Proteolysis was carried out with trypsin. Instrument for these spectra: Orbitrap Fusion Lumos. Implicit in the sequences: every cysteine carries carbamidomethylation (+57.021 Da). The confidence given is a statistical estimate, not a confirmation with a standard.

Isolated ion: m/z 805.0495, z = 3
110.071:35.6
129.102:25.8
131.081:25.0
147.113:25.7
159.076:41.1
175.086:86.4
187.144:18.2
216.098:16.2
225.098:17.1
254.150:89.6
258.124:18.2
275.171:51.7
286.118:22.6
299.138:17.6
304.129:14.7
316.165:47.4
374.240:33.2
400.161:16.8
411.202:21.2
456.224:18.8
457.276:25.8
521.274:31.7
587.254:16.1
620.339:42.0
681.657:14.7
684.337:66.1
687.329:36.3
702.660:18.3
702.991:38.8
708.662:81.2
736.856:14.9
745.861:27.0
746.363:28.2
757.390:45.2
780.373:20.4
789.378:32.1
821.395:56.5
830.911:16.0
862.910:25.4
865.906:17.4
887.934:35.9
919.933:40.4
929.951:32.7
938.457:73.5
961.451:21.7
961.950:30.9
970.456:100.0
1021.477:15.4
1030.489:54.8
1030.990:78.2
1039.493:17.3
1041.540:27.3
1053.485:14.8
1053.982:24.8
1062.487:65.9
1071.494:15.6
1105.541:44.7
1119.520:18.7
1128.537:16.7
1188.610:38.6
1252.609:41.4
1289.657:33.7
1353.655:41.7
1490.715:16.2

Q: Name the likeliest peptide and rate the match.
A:
  GTLW[Oxidation]TNFSHTFGNLHYM[Oxidation]VGAK, probability 0.90

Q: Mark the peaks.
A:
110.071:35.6 [immonium H]
129.102:25.8 [y1-H2O]
131.081:25.0 [a2]
147.113:25.7 [y1]
159.076:41.1 [b2]
175.086:86.4 [?]
187.144:18.2 [?]
216.098:16.2 [TN internal]
225.098:17.1 [SH internal]
254.150:89.6 [b3-H2O]
258.124:18.2 [?]
275.171:51.7 [y3]
286.118:22.6 [W[Oxidation]T-H2O internal]
299.138:17.6 [?]
304.129:14.7 [W[Oxidation]T internal]
316.165:47.4 [LW[Oxidation] internal]
374.240:33.2 [y4]
400.161:16.8 [?]
411.202:21.2 [y7^2]
456.224:18.8 [b4-H2O]
457.276:25.8 [y5-CH4SO]
521.274:31.7 [y5]
587.254:16.1 [?]
620.339:42.0 [y6-CH4SO]
681.657:14.7 [?]
684.337:66.1 [y6]
687.329:36.3 [?]
702.660:18.3 [?]
702.991:38.8 [?]
708.662:81.2 [?]
736.856:14.9 [y13-H2O^2]
745.861:27.0 [y13^2]
746.363:28.2 [y13^2 isotope]
757.390:45.2 [?]
780.373:20.4 [y14-H2O^2]
789.378:32.1 [y14^2]
821.395:56.5 [y7]
830.911:16.0 [y15-CH4SO^2]
862.910:25.4 [y15^2]
865.906:17.4 [?]
887.934:35.9 [y16-CH4SO^2]
919.933:40.4 [y16^2]
929.951:32.7 [?]
938.457:73.5 [y17-CH4SO^2]
961.451:21.7 [y17-H2O^2]
961.950:30.9 [y17-NH3^2]
970.456:100.0 [y17^2]
1021.477:15.4 [?]
1030.489:54.8 [?]
1030.990:78.2 [?]
1039.493:17.3 [y18-CH4SO^2]
1041.540:27.3 [y10-CH4SO]
1053.485:14.8 [?]
1053.982:24.8 [?]
1062.487:65.9 [y18-H2O^2]
1071.494:15.6 [y18^2]
1105.541:44.7 [y10]
1119.520:18.7 [y19-NH3^2]
1128.537:16.7 [?]
1188.610:38.6 [y11-CH4SO]
1252.609:41.4 [y11]
1289.657:33.7 [y12-CH4SO]
1353.655:41.7 [y12]
1490.715:16.2 [y13]

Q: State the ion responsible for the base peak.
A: m/z 970.456, ion y17^2, the last 17 residues (TNFSHTFGNLHYMVGAK), charge 2+.

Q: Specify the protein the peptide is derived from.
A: TonB-dependent receptor (CUC04_01990, A0A2G9IFD4), residues 491 to 511; it is shared, with other genes numbering 10.

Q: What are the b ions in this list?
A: b2.